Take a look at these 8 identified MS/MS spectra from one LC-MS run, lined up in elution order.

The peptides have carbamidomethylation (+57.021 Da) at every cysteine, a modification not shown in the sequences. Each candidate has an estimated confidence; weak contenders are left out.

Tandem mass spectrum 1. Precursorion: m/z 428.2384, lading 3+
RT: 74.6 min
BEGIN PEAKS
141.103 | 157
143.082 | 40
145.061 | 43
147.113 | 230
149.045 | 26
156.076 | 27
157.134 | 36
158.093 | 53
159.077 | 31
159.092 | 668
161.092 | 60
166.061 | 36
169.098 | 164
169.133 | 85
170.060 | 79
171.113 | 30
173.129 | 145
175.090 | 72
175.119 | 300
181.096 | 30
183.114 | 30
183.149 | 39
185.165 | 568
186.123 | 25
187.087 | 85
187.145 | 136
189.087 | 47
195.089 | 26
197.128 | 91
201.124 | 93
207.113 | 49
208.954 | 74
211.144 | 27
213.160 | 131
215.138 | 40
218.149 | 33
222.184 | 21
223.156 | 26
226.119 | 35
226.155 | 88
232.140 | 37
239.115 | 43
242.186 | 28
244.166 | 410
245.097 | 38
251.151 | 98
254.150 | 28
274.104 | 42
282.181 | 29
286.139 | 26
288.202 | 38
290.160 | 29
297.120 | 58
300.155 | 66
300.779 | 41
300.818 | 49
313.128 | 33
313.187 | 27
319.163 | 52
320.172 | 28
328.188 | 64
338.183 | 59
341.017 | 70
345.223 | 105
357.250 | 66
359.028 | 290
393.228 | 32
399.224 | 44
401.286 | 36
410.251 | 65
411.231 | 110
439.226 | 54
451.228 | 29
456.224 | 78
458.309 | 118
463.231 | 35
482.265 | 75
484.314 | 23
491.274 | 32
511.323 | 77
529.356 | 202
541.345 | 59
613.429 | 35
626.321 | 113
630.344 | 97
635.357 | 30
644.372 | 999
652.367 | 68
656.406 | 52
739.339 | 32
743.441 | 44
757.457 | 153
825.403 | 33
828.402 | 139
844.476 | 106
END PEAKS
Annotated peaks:
mz,ion
244.166,y2
147.113,y1
844.476,y8
630.344,y6
226.155,y2-H2O
482.265,y9-H2O^2
357.250,y3
161.092,a2
439.226,b4
189.087,b2
491.274,y9^2
635.357,b6-H2O
Best hit: TSLHTLTGDLPK
P(correct): 0.90
Likely co-fragmented peptide: VLDALVAR (2+, m/z 428.77): y1 175.119, b2 213.160, b3 328.188, y3 345.223, b4 399.224, y4 458.309, y6 644.372, y7 757.457

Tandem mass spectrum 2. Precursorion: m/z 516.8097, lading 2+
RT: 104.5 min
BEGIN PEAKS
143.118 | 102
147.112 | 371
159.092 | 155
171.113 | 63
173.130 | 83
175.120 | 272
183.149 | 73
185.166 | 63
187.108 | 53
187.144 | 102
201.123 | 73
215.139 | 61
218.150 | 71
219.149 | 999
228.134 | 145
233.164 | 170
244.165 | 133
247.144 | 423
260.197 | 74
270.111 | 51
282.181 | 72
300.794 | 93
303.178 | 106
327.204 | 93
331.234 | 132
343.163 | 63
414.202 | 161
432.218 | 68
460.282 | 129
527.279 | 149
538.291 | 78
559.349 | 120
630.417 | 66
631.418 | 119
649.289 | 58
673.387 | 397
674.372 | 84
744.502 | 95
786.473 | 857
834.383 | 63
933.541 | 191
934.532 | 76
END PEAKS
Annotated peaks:
mz,ion
219.149,a2
786.473,y7
247.144,b2
673.387,y6
147.112,y1
933.541,y8
414.202,int(NVEA)
228.134,int(LN)
331.234,y3
460.282,y4
559.349,y5
327.204,int(LNV)
260.197,y2
343.163,int(NVE)
Best hit: VFLNVEALK
P(correct): 0.99

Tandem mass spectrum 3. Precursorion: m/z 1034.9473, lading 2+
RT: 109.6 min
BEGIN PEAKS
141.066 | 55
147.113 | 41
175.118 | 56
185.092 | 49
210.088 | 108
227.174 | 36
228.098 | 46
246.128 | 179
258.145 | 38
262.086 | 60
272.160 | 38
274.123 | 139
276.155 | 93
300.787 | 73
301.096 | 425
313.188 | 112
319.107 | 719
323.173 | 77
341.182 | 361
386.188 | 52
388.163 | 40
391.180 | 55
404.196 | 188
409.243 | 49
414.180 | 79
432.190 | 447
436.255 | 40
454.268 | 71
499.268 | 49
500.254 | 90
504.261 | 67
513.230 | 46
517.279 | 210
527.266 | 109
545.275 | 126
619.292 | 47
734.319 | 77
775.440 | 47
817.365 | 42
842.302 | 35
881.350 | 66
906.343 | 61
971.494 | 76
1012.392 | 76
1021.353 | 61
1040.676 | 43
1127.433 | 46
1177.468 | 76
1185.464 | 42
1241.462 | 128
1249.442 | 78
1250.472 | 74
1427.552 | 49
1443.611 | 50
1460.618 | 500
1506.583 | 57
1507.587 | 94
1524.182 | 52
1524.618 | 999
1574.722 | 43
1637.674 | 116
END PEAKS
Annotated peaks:
mz,ion
1524.618,y13
319.107,b3
1460.618,y13-CH4SO
432.190,b4
301.096,b3-H2O
517.279,a5
404.196,a4
246.128,int(CI-CO)
274.123,int(CI)
1241.462,y10
545.275,b5
527.266,b5-H2O
1507.587,y13-NH3
276.155,y2
414.180,b4-H2O
734.319,y6
1012.392,y8
1177.468,y10-CH4SO
504.261,y4
881.350,y7
262.086,int(TC)
141.066,b2-H2O
391.180,y3
185.092,int(PS)
1427.552,y12
619.292,y5
513.230,int(PSVND)
147.113,y1
258.145,y2-H2O
227.174,int(IL)
Best hit: GTCILPSVNDMM(ox)DDIDEK
P(correct): 0.90
Runners-up: GTCILPSVNDM(ox)MDDIDEK (0.10)

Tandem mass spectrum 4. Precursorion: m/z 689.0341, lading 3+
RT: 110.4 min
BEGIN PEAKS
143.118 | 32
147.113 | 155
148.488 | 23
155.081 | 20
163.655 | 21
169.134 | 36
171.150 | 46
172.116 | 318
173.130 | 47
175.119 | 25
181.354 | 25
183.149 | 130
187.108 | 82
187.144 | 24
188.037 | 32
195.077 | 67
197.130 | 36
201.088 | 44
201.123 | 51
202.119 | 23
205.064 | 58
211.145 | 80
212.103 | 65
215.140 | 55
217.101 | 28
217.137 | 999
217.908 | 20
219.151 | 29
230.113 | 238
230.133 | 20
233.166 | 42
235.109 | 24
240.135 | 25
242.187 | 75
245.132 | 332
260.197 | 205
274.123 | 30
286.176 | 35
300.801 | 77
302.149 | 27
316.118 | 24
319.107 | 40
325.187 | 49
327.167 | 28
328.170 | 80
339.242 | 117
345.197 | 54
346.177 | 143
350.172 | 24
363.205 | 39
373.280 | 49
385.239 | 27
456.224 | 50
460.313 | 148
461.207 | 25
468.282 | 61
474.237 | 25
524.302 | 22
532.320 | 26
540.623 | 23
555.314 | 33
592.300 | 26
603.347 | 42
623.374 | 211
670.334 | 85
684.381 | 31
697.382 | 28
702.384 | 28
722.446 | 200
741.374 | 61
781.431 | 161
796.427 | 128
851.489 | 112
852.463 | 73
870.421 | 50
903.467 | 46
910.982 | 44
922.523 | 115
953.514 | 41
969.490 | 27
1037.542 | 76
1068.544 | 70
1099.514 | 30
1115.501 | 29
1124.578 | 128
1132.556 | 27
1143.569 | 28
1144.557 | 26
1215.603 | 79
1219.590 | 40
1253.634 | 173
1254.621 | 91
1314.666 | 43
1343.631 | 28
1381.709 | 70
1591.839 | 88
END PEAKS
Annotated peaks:
mz,ion
217.137,a2
245.132,b2
230.113,int(TQ)
623.374,y5
260.197,y2
722.446,y6
1253.634,y11
147.113,y1
460.313,y4
346.177,b3
183.149,int(PL-CO)
1124.578,y10
796.427,y14^2
922.523,y8
851.489,y7
1591.839,y14
211.145,int(PL)
328.170,b3-H2O
1037.542,y9
242.187,y2-H2O
1381.709,y12
212.103,int(TQ-H2O)
468.282,int(PLKE)
215.140,int(LT)
201.123,int(SI)
456.224,b4-H2O
373.280,y3
903.467,b16^2
201.088,int(AE)
910.982,y16^2
197.130,int(LT-H2O)
555.314,int(PLKES)
684.381,b6
327.167,int(TQP)
1143.569,b10
1343.631,b12
474.237,b4
187.144,y3^2
350.172,int(VYS)
202.119,int(TQ-CO)
Best hit: MLTQPLKESDAEVYSIIK
P(correct): 0.99

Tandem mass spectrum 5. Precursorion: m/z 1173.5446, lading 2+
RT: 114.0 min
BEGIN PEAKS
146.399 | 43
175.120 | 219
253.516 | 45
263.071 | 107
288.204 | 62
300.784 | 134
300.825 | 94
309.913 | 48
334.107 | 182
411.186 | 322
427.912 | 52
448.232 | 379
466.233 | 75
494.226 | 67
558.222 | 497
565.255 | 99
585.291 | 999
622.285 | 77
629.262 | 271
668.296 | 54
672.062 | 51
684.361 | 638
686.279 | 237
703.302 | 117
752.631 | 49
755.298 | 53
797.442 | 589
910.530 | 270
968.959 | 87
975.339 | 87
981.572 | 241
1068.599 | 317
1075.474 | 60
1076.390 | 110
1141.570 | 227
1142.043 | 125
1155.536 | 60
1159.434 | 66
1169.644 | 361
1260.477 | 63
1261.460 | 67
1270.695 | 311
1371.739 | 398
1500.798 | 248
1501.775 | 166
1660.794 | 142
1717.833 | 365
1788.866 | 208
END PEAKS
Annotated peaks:
mz,ion
585.291,y4
684.361,y5
797.442,y6
558.222,b5
1371.739,y12
448.232,y3
1717.833,y15
1169.644,y10
411.186,b4
1068.599,y9
1270.695,y11
629.262,b6
910.530,y7
1500.798,y13
981.572,y8
686.279,b7
175.120,y1
1788.866,y16
334.107,int(ADM(ox))
1660.794,y14
1076.390,b10
263.071,int(DM(ox))
975.339,b9
622.285,b7-CH4SO
494.226,b5-CH4SO
1261.460,b12-NH3
1159.434,b11-H2O
1260.477,b12-H2O
288.204,y2
Best hit: (pyro)-QIADM(ox)AGCETTTSAIIVHCLR
P(correct): 0.99

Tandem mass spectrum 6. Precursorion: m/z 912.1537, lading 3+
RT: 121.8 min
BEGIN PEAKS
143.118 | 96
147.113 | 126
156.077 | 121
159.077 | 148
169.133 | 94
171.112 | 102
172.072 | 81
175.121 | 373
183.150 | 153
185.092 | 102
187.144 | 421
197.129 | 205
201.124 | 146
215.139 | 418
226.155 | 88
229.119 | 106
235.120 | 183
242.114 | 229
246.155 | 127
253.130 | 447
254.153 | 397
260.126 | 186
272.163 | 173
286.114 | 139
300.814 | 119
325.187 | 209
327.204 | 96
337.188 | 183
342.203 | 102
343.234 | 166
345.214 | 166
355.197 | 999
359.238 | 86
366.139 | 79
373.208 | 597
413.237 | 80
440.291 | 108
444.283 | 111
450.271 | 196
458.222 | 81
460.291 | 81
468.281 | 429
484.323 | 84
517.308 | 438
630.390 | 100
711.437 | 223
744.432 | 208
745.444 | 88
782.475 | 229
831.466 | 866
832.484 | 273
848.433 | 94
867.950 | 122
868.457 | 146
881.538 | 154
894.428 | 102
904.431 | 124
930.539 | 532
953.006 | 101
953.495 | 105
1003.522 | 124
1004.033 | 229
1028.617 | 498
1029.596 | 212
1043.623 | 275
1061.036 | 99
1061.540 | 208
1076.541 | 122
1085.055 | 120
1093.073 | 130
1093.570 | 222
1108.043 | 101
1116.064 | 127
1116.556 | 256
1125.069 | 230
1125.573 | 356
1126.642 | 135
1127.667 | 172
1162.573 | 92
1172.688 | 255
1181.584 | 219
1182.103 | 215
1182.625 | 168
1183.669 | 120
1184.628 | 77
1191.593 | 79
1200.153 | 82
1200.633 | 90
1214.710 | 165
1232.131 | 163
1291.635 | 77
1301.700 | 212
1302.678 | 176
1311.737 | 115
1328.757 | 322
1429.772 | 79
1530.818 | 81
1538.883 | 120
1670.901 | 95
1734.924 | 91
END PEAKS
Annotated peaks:
mz,ion
355.197,b4-H2O
831.466,y8
373.208,b4
930.539,y9
517.308,y5
468.281,b5-H2O
254.153,b3-H2O
175.121,y1
1125.573,y21^2 iso1
1043.623,y10
1116.556,y21-NH3^2
1125.069,y21^2
1093.570,y21-CH4SO^2 iso1
1301.700,y12
1061.540,y20^2 iso1
744.432,y7
272.163,b3
345.214,a4
1232.131,y23^2
159.077,b2
868.457,y16^2 iso1
1093.073,y21-CH4SO^2
246.155,y2
1116.064,y21-H2O^2
1003.522,y19^2
867.950,y16^2
342.203,int(ELV)
894.428,b17-NH3^2
953.006,y18^2
630.390,y6
1061.036,y20^2
1670.901,y16-CH4SO
1734.924,y16
359.238,y3
460.291,y4
458.222,int(TIQD)
1530.818,y14
Best hit: GTITIQDTGIGM(ox)TKEELVSNLGTIAR
P(correct): 0.90
Likely co-fragmented peptide: NGNPINSVFVAPAVTPVK (2+, m/z 912.51): y1 147.113, b2 172.072, b3 286.114, y3 343.234, y4 444.283, y7 711.437, y8 782.475, y9 881.538, y10 1028.617, y12 1214.710, y13 1328.757, y15 1538.883

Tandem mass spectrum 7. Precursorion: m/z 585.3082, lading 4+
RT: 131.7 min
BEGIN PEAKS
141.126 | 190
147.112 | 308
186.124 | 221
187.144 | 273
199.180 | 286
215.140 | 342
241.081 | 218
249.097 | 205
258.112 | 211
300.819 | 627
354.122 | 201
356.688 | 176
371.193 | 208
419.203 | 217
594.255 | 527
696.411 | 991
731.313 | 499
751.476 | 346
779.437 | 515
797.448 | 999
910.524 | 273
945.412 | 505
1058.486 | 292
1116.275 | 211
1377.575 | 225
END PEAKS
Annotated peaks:
mz,ion
797.448,b7
696.411,b6
594.255,y5
779.437,b7-H2O
945.412,y8
731.313,y6
215.140,int(TL)
147.112,y1
1058.486,y9
187.144,int(TL-CO)
910.524,b8
371.193,int(LQE)
Best hit: LRLPTDTLQELLDVHSACEK
P(correct): 0.90

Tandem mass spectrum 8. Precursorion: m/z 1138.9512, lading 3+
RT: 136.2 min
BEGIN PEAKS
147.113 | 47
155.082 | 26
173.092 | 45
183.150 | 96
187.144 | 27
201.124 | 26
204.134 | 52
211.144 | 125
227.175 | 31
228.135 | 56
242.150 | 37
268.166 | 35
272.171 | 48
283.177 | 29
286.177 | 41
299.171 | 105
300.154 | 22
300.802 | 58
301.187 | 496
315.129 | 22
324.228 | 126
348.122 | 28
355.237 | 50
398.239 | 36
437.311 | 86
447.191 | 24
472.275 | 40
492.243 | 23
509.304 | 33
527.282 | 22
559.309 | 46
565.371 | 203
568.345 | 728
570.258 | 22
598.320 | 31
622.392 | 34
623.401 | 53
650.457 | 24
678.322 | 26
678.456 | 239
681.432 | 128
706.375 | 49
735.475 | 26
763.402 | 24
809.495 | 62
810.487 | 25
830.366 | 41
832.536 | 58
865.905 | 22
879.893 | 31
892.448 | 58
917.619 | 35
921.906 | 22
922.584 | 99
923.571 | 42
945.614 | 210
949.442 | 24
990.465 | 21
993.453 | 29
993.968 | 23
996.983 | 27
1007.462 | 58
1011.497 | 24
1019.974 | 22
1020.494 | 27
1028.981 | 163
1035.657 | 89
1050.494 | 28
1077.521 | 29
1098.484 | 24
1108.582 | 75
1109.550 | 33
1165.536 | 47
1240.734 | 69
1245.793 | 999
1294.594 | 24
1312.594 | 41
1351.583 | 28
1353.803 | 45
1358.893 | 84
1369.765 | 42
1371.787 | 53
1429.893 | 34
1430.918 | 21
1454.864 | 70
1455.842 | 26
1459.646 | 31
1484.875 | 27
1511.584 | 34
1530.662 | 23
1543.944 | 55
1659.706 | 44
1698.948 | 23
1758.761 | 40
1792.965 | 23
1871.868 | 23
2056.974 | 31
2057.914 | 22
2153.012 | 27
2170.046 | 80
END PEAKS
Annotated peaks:
mz,ion
1245.793,y12
568.345,y6
301.187,y3
678.456,int(PILLQI)
565.371,int(PILLQ)
1028.981,b19^2
681.432,y7
324.228,int(IPI)
211.144,int(IP)
299.171,int(LNA)
922.584,y9
183.150,int(IP-CO)
1035.657,y10
437.311,int(IPIL)
1358.893,y13
2170.046,b20
809.495,y8
892.448,b8
1007.462,b9
228.135,int(LN)
1543.944,y15
623.401,y12^2
204.134,y2
355.237,int(LLQ)
706.375,b6
1165.536,b11
147.113,y1
559.309,b5
1659.706,b15
830.366,b15^2
1312.594,b12
472.275,b4
1758.761,b16
242.150,int(LQ)
398.239,int(VLNA)
268.166,int(IPG)
1429.893,y14
2056.974,b19
879.893,b16^2
227.175,int(IL)
1459.646,b13
283.177,y3-H2O
993.453,b18^2
348.122,int(M(ox)AE)
187.144,a2
2153.012,b20-NH3
155.082,int(PG)
1294.594,b12-H2O
447.191,int(M(ox)AEV)
763.402,b7
1871.868,b17
1530.662,b14
492.243,int(KESF)
300.154,int(AEV)
1019.974,b19-H2O^2
Best hit: TLKESFGEDTGFM(ox)AEVLNAIPILLQIPGLPGK
P(correct): 0.99

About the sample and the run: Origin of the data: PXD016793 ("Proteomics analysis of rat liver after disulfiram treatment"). The analysed material came from Rattus norvegicus. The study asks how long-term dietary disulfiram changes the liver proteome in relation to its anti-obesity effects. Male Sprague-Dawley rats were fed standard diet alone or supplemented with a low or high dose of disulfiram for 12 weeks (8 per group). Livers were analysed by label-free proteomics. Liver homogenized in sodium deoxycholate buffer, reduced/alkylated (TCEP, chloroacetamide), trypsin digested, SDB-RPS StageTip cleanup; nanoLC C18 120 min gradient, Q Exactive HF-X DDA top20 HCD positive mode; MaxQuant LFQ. Sample details: strain: Sprague-Dawley; material: liver; treatment: none (standard diet alone); dose: 0 mg/kg body weight; medium: standard diet; time: 12 weeks. Protein digestion was performed with trypsin. The data were collected using HCD fragmentation.